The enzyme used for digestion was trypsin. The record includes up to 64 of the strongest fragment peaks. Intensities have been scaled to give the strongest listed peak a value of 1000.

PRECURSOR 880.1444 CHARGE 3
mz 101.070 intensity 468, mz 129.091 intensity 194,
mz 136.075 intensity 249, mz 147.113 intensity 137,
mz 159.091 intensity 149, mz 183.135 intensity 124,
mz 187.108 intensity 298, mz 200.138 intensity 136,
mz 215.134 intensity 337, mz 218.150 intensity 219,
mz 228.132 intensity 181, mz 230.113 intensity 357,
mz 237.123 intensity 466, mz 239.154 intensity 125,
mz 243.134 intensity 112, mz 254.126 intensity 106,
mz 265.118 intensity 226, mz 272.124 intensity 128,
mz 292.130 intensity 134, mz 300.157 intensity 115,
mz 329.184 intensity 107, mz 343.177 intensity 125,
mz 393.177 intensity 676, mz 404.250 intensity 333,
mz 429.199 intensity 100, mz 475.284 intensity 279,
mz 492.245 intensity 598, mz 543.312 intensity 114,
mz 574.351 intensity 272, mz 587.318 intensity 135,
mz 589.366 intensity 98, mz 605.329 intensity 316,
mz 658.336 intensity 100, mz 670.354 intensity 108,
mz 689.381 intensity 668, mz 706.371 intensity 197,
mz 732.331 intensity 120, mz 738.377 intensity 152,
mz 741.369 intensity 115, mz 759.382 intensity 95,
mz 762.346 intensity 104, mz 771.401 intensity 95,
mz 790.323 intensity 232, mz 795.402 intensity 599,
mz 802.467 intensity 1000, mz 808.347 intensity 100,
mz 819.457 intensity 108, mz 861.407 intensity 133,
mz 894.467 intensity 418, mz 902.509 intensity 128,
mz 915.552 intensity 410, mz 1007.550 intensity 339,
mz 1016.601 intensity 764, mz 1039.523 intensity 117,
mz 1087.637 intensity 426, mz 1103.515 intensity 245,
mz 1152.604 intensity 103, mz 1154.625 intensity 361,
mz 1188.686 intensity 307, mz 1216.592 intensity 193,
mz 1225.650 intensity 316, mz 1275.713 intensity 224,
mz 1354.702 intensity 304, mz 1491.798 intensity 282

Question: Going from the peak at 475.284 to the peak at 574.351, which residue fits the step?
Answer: Gap 99.067: valine (V), residue mass 99.068.

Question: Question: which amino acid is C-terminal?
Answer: Lysine [K].

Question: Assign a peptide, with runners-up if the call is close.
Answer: TYQVITLTQVDTSTATLLDVASVAK, 99%

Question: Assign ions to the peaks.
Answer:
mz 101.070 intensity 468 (imm. Q), mz 129.091 intensity 194 (unassigned),
mz 136.075 intensity 249 (imm. Y), mz 147.113 intensity 137 (y1),
mz 159.091 intensity 149 (unassigned), mz 183.135 intensity 124 (unassigned),
mz 187.108 intensity 298 (internal SV), mz 200.138 intensity 136 (y2-18),
mz 215.134 intensity 337 (unassigned), mz 218.150 intensity 219 (y2),
mz 228.132 intensity 181 (unassigned), mz 230.113 intensity 357 (internal TQ),
mz 237.123 intensity 466 (a2), mz 239.154 intensity 125 (unassigned),
mz 243.134 intensity 112 (unassigned), mz 254.126 intensity 106 (unassigned),
mz 265.118 intensity 226 (b2), mz 272.124 intensity 128 (unassigned),
mz 292.130 intensity 134 (internal YQ), mz 300.157 intensity 115 (unassigned),
mz 329.184 intensity 107 (internal TQV), mz 343.177 intensity 125 (unassigned),
mz 393.177 intensity 676 (b3), mz 404.250 intensity 333 (y4),
mz 429.199 intensity 100 (unassigned), mz 475.284 intensity 279 (y5),
mz 492.245 intensity 598 (b4), mz 543.312 intensity 114 (unassigned),
mz 574.351 intensity 272 (y6), mz 587.318 intensity 135 (b5-18),
mz 589.366 intensity 98 (unassigned), mz 605.329 intensity 316 (b5),
mz 658.336 intensity 100 (unassigned), mz 670.354 intensity 108 (unassigned),
mz 689.381 intensity 668 (y7), mz 706.371 intensity 197 (b6),
mz 732.331 intensity 120 (unassigned), mz 738.377 intensity 152 (unassigned),
mz 741.369 intensity 115 (unassigned), mz 759.382 intensity 95 (unassigned),
mz 762.346 intensity 104 (unassigned), mz 771.401 intensity 95 (unassigned),
mz 790.323 intensity 232 (unassigned), mz 795.402 intensity 599 (unassigned),
mz 802.467 intensity 1000 (y8), mz 808.347 intensity 100 (unassigned),
mz 819.457 intensity 108 (b7), mz 861.407 intensity 133 (unassigned),
mz 894.467 intensity 418 (unassigned), mz 902.509 intensity 128 (unassigned),
mz 915.552 intensity 410 (y9), mz 1007.550 intensity 339 (unassigned),
mz 1016.601 intensity 764 (y10), mz 1039.523 intensity 117 (unassigned),
mz 1087.637 intensity 426 (y11), mz 1103.515 intensity 245 (unassigned),
mz 1152.604 intensity 103 (unassigned), mz 1154.625 intensity 361 (unassigned),
mz 1188.686 intensity 307 (y12), mz 1216.592 intensity 193 (unassigned),
mz 1225.650 intensity 316 (unassigned), mz 1275.713 intensity 224 (y13),
mz 1354.702 intensity 304 (unassigned), mz 1491.798 intensity 282 (y15)
Probably co-isolated: TSTIEAFLVGSEALYR (2+), giving 738.377 y6, 795.402 y7, 894.467 y8, 1007.550 y9, 1154.625 y10, 1225.650 y11, 1354.702 y12